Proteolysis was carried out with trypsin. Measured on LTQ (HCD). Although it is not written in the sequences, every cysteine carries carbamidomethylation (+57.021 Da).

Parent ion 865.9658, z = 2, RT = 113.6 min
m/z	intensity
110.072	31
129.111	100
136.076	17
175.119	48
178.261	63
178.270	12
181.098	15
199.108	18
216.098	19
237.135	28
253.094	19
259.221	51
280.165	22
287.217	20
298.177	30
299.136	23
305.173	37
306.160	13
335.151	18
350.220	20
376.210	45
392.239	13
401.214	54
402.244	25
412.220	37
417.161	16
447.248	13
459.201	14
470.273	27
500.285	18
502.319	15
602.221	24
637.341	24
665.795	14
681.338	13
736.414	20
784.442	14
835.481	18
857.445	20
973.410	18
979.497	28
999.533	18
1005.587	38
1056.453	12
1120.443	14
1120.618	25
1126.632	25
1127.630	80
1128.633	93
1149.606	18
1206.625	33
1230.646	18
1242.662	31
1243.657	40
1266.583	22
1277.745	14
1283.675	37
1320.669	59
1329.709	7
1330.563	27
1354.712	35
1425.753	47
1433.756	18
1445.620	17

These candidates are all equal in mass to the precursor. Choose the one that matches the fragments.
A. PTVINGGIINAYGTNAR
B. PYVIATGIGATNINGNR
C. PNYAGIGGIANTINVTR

A = PTVINGGIINAYGTNAR.

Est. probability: 99%
Explained peaks: 136.08 = imm. Y | 175.12 = y1 | 181.10 = b2-H2O | 199.11 = b2 | 280.17 = b3-H2O | 298.18 = b3 | 681.34 = y6 | 857.45 = prec-NH3^2 | 979.50 = y9 | 1149.61 = y11 | 1206.63 = y12 | 1320.67 = y13 | 1354.71 = b14-NH3 | 1433.76 = y14